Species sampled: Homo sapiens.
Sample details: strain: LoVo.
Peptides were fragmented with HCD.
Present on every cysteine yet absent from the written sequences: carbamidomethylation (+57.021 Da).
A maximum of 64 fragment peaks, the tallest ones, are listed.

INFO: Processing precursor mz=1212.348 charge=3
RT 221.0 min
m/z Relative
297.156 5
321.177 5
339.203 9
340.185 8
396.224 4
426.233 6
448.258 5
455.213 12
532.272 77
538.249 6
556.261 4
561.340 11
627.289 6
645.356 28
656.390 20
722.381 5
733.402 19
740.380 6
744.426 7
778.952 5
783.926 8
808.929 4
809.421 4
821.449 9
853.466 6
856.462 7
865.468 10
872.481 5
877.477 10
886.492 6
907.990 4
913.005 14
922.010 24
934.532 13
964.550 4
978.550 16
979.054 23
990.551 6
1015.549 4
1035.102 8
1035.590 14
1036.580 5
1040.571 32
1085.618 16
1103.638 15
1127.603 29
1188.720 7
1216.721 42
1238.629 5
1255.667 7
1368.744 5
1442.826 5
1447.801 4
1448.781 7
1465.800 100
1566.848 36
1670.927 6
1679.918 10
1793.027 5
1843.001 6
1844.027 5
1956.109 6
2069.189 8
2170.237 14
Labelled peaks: y3 +SSK 321.18 | y5 +PN 532.27 | y6 +L 645.36 | y7 +V 744.43 | y8 +Q 872.48 | y10 +PA 1040.57 | y11 +S 1127.60 | y12 +Q 1255.67 | y13 +L 1368.74 | y14 +P 1465.80 | y14²⁺ 733.40 | y15 +T 1566.85 | y15²⁺ 783.93 | y16 +L 1679.92 | y17 +L 1793.03 | b5 656.39 | b10 1103.64 | b11 +L 1216.72 | b13 +PE 1442.83 | b15 +ID 1670.93 | b16²⁺ +T 886.49 | b17 +A 1843.00 | b17²⁺ 922.01 | b18 +L 1956.11 | b18²⁺ 978.55 | b19 +L 2069.19 | b19²⁺ 1035.10 | b20 +T 2170.24 | b20²⁺ 1085.62 | y12-NH3 1238.63 | y14-H2O 1447.80 | y14-NH3 1448.78 | b17-H2O²⁺ 913.01 | a11 1188.72 | internal-PAQ 297.16 | internal-PLQ 339.20 | internal-LPE 340.19 | internal-PAQV 396.22 | internal-PLQS 426.23 | internal-PPPGV 448.26 | internal-PEID 455.21 | internal-PEIDT 556.26 | internal-PPPGVL 561.34 | b18²⁺ 13C 979.05
ID: LLLCRPPPGVLPEIDTALLTPLQSPAQVLPNSSK - secure, 99%
Share of listed intensity explained: 84%
Bonds covered: 19 of 33
Protein's organism: Homo sapiens
Measured neutral mass: 3634.022 Da
Stretches of unproven order: L1-R5, P6-V10, P12-E13, I14-D15, P25-A26, P30-N31, S32-K34